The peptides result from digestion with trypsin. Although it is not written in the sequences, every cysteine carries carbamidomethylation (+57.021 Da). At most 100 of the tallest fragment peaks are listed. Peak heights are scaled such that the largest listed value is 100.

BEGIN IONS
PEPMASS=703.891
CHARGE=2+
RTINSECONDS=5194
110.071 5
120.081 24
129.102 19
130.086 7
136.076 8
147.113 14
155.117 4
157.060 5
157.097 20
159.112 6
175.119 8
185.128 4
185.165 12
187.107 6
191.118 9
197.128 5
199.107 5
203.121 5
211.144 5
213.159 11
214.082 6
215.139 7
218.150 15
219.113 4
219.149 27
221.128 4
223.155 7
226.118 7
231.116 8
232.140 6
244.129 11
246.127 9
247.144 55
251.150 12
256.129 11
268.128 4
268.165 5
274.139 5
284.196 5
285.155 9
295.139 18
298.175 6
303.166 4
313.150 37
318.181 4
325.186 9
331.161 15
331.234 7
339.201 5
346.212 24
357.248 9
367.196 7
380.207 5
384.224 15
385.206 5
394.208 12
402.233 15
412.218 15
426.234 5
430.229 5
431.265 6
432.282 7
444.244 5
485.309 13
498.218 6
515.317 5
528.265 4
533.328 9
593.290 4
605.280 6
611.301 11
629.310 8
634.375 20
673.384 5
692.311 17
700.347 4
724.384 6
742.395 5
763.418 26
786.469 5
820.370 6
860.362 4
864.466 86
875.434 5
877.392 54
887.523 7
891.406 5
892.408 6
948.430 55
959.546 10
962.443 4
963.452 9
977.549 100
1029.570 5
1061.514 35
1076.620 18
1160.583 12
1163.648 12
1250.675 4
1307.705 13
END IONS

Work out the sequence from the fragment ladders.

Precursor m/z 703.891 at 2+ works out to 1405.767 Da neutral mass.

From a start of water plus a proton (19.018), the y ions read from the C-terminal end:
y1 147.113: +128.095 = K
y2 218.150: +71.037 = A
y3 331.234: +113.084 = L/I
y4 432.282: +101.048 = T
y5 533.328: +101.046 = T
y6 634.375: +101.047 = T
y7 763.418: +129.043 = E
y8 864.466: +101.048 = T
y9 977.549: +113.083 = L/I
y10 1076.620: +99.071 = V
y11 1163.648: +87.028 = S
y12 1250.675: +87.027 = S
y13 1307.705: +57.030 = G
Intact peptide (MH+) less the final y ion: 99.07 = V

b ladder (N-terminus first), start = proton (1.007):
b? 157.097: +156.090 = a mass that would fit R, or G + V
b? 244.129: +87.032 = S
b? 331.161: +87.032 = S
b? 430.229: +99.068 = V

The peptide that matches is VGSSVLTETTTIAK, with a calculated mass of 1405.766 Da. The ladders do not distinguish L from I.

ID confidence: firm
Fragment ions: 129.10 [a2], 130.09 [y1-17], 147.11 [y1], 157.10 [b2], 218.15 [y2], 226.12 [b3-18], 244.13 [b3], 256.13 [int. SSV-18], 274.14 [int. SSV], 303.17 [a4], 313.15 [b4-18], 331.16 [b4], 331.23 [y3], 402.23 [a5], 412.22 [b5-18], 430.23 [b5], 432.28 [y4], 515.32 [y5-18], 533.33 [y5], 634.38 [y6], 763.42 [y7], 864.47 [y8], 959.55 [y9-18], 977.55 [y9], 1076.62 [y10], 1163.65 [y11], 1250.68 [y12], 1307.71 [y13]